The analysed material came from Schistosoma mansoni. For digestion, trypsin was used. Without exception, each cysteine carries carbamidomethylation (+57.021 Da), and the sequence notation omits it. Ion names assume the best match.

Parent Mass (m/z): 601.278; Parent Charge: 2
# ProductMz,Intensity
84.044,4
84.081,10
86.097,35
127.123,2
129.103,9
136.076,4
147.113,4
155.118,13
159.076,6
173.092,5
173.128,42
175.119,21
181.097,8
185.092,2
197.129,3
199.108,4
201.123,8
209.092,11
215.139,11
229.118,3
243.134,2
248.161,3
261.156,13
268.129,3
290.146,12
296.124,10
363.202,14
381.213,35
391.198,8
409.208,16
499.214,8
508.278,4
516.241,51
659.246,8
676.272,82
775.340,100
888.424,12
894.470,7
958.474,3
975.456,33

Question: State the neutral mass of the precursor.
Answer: The expression (m/z − 1.00728) × 2 evaluates to 1200.541 Da.

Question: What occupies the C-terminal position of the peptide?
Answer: R (arginine).

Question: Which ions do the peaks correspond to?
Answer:
ion	m/z
y6	775.340
y5	676.272
y4	516.241
SI-CO internal	173.128
immonium L/I	86.097
y8	975.456
y1	175.119
b4-H2O	409.208
y7	888.424
y2	290.146
b2-H2O	209.092
b3-H2O	296.124
SI internal	201.123
y4-NH3	499.214
y5-NH3	659.246
immonium E-H2O	84.044
a2	199.108
b5-H2O	508.278
PS internal	185.092

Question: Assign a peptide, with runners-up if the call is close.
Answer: EPSIVCPEDR
Confidence in the match: firm

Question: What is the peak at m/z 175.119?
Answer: m/z 175.119 is identified as y1, representing the last residue (R), charge 1+.